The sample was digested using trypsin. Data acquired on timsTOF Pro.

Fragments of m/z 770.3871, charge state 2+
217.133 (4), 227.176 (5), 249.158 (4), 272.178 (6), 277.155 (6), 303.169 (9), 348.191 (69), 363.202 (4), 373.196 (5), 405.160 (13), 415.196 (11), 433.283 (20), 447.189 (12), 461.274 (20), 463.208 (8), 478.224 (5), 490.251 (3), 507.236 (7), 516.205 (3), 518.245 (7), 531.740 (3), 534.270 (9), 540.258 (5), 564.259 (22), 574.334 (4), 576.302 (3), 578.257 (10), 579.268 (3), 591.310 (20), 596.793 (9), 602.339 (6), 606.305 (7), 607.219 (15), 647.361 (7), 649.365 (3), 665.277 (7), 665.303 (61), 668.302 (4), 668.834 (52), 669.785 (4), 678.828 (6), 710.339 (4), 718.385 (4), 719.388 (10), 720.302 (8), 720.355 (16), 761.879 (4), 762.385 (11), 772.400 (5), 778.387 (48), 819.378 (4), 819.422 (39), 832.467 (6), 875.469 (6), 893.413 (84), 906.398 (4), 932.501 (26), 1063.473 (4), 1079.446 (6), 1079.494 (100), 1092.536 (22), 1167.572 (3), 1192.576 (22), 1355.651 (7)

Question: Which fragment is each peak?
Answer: 463.208 [y3 +C[Carbamidomethyl]QR] | 564.259 [y4 +T] | 665.303 [y5 +T] | 778.387 [y6 +I] | 893.413 [y7 +D] | 1079.494 [y8 +W] | 540.258 [y8^2] | 1192.576 [y9 +I] | 596.793 [y9^2] | 1355.651 [y10 +Y] | 348.191 [b3 +LAY] | 461.274 [b4 +I] | 647.361 [b5 +W] | 762.385 [b6 +D] | 875.469 [b7 +I] | 531.740 [y8-17^2] | 433.283 [a4] | 761.879 [precursor-17^2] | 249.158 [int YI-28] | 277.155 [int YI] | 415.196 [int IWD] | 534.270 [int AYIW] | 578.257 [int YIWD]

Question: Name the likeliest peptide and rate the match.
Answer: LAYIWDITTC[Carbamidomethyl]QR - very strong, 99%

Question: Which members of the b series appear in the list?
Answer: b3, b4, b5, b6 and b7.

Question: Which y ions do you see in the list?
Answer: y3, y4, y5, y6, y7, y8, y9 and y10.

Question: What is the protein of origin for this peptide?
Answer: Pyruvate kinase (XAT740_LOCUS15927, A0A814KNN7, Adineta ricciae), residues 119 to 130; number of other genes with the same peptide: 6.